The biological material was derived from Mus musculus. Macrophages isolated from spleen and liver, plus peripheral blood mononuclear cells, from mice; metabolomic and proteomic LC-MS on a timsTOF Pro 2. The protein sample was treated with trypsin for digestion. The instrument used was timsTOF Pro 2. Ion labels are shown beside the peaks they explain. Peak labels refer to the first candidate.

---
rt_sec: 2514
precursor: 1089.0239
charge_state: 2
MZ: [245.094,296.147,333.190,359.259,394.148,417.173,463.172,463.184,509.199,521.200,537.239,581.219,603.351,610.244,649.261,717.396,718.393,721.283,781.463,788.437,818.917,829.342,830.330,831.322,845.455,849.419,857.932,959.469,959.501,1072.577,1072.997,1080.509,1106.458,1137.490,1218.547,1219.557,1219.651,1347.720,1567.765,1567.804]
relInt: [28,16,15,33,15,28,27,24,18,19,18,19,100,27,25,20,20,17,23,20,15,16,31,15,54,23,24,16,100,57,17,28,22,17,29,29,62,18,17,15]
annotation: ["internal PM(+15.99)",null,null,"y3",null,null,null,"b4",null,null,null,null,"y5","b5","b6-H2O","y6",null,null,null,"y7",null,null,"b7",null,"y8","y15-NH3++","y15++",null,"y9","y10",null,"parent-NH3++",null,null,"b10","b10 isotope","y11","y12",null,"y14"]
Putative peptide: EDAFFGYQFLNGANPM(+15.99)VLK
Confidence in the match: 99%
Modifications: oxidation on M16 | Molecular formula: C101H145N23O29S | Calculated monoisotopic mass: 2176.0299 Da | Precursor error: +1.5 ppm | Intensity explained: 67% | Protein's organism: Mus musculus | Measured neutral mass: 2176.033 Da | Residues whose order the peaks leave open: E1-F4, G6-Y7, P15-M16, V17-K19